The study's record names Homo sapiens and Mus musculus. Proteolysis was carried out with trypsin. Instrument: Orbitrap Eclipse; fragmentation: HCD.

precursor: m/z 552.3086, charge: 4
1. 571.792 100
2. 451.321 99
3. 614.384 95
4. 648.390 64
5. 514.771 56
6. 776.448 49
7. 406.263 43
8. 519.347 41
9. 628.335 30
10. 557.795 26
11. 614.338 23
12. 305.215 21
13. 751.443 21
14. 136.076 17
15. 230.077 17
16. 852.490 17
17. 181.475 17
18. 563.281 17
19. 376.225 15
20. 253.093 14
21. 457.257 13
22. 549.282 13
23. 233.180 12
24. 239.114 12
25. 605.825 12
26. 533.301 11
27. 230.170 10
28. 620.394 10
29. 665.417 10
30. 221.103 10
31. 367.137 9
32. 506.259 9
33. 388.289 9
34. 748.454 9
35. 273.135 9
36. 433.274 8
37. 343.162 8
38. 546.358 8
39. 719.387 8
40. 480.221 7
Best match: (tmtpro)-TLEQHDNIVTHYK(tmtpro)
How sure: almost certain, 99%
Chemical formula: C86[13C]14H158N22[15N]4O29; Calculated mass: 2205.2039 Da; Precursor mass error: +0.6 ppm; Intensity explained: 83%; Bonds covered: 12 of 12; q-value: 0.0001; Residues the ladder does not order: none
Interpreted peaks: imm Y = 136.076, TH-H2O internal = 221.103, DN internal = 230.077, TH internal = 239.114, HD internal = 253.093, whole tag = 305.215, DNI internal = 343.162, HDN internal = 367.137, y3++ = 376.225, b1 = 406.263, y1 = 451.321, b5++ = 457.257, HDNI internal = 480.221, b6-NH3++ = 506.259, b6++ = 514.771, b2 = 519.347, b7-NH3++ = 563.281, b7++ = 571.792, y2 = 614.384, a3 = 620.394, b8++ = 628.335, b3 = 648.390, b10-H2O++ = 719.387, a4 = 748.454, y3 = 751.443, b4 = 776.448, y4 = 852.490